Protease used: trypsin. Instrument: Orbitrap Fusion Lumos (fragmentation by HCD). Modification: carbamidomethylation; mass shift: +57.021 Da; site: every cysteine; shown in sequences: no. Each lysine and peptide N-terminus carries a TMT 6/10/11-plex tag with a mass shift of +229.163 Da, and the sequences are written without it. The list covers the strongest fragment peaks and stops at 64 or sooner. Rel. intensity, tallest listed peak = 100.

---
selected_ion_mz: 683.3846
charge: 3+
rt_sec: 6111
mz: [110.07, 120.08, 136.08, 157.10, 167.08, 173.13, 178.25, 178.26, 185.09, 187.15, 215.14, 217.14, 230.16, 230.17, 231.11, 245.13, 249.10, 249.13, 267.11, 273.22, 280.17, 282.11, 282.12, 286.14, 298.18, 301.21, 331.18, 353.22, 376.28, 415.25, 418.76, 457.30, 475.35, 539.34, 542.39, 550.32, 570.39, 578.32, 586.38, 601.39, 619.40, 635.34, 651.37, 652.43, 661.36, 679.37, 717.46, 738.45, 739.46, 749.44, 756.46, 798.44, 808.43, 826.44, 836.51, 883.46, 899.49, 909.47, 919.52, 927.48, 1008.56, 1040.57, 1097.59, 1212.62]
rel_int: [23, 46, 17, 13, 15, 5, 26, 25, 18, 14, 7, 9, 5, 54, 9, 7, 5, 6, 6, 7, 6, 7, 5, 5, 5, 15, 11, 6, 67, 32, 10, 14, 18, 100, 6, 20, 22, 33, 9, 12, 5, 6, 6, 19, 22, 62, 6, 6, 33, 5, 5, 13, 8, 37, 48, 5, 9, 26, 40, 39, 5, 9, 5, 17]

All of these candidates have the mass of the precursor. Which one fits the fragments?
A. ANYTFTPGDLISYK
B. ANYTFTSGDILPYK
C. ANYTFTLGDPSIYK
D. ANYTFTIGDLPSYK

C, which is ANYTFTLGDPSIYK.

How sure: secure
Identified fragments:
  120.08 Imm-F
  136.08 Imm-Y
  157.10 internal-PS-CO
  167.08 internal-PS-H2O
  185.09 internal-PS
  187.15 internal-TL-CO
  215.14 internal-TL
  230.17 whole tag
  231.11 internal-TF-H2O
  249.13 internal-TF
  273.22 a1
  280.17 internal-PSI-H2O
  286.14 internal-LGD
  298.18 internal-PSI
  301.21 b1
  376.28 y1
  415.25 b2
  418.76 y5 2+
  539.34 y2
  550.32 a3
  578.32 b3
  651.37 a4
  652.43 y3
  661.36 b4-H2O
  679.37 b4
  739.46 y4
  798.44 a5
  808.43 b5-H2O
  826.44 b5
  836.51 y5
  899.49 a6
  909.47 b6-H2O
  927.48 b6
  1008.56 y7
  1040.57 b7
  1097.59 b8
  1212.62 b9